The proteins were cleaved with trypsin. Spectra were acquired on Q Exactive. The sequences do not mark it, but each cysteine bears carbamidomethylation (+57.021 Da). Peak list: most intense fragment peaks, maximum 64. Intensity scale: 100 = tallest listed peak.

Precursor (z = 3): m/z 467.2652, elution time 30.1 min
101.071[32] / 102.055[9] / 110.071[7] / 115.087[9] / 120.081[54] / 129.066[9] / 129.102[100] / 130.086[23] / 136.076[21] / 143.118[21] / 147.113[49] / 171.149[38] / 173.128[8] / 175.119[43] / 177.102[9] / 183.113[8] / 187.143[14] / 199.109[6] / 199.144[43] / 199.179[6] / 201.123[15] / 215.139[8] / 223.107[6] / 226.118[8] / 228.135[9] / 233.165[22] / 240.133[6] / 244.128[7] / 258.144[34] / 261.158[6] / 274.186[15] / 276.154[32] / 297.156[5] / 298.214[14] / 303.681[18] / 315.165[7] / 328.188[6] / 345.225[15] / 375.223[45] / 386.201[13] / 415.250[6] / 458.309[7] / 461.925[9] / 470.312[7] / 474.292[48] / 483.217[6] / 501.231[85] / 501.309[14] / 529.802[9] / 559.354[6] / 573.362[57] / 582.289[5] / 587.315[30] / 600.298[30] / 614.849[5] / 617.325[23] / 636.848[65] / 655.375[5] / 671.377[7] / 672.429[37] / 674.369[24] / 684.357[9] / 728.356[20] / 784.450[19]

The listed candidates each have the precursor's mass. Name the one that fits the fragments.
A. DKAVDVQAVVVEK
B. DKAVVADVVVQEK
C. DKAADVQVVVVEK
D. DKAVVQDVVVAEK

It's C: DKAADVQVVVVEK. Looking at matched b and y ions, we get 7 for A, 4 for B, 12 for C and 4 for D.

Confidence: almost certain, 99%
Annotated peaks: Imm-Q at 101.071, Imm-E at 102.055, y(1)-H2O at 129.102, y(1)-NH3 at 130.086, y(1) at 147.113, b(2)-H2O at 226.118, b(2) at 244.128, y(2)-H2O at 258.144, y(2) at 276.154, b(3)-H2O at 297.156, int. VVV at 298.214, b(3) at 315.165, int. VVE at 328.188, y(3) at 375.223, b(4) at 386.201, y(4) at 474.292, b(5)-H2O at 483.217, b(5) at 501.231, y(5) at 573.362, b(6)-H2O at 582.289, b(6) at 600.298, y(6) at 672.429, b(7) at 728.356